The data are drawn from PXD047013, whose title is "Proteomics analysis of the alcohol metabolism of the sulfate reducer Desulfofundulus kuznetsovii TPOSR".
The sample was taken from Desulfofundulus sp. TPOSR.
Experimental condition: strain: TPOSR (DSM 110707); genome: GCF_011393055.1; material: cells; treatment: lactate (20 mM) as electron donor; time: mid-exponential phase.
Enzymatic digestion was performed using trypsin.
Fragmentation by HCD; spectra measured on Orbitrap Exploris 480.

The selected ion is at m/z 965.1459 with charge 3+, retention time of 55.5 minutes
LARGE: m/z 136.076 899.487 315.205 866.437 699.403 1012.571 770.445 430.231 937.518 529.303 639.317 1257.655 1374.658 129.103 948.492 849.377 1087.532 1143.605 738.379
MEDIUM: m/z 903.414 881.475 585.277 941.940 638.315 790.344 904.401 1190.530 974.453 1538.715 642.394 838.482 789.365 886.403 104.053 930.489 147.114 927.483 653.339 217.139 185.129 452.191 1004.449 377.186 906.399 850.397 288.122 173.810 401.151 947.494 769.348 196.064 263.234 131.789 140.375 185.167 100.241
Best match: ALPDGMGFNALTGEYVNMIEAGIVDPAK
Probability: 99%
PTMs: none | Molecular formula: C128H201N31O41S2 | Calculated mass: 2892.4038 Da | Precursor mass error: +4.2 ppm | Matched intensity: 61% | Backbone bonds with an ion: 18 of 27 | Protein: Chaperonin GroEL (groEL, A0A1M6E6S5) | Residues: 470-497 | Measured neutral mass: 2892.416 Da | Order not shown by the fragments: A1-L2, P3-M6, G7-F8, T12-E14, Y15-V16, P26-A27
Assignments:
ion	m/z
immonium M	104.053
y1-H2O	129.103
immonium Y	136.076
y1	147.114
b2	185.129
int. TGE	288.122
y3	315.205
int. YVN	377.186
int. PDGM	401.151
y4	430.231
y5	529.303
b6	585.277
y6	642.394
y7	699.403
y8	770.445
b8	789.365
y9-H2O	881.475
y9	899.487
b9	903.414
b10	974.453
y10	1012.571
b11	1087.532
y11	1143.605
y12	1257.655
b14	1374.658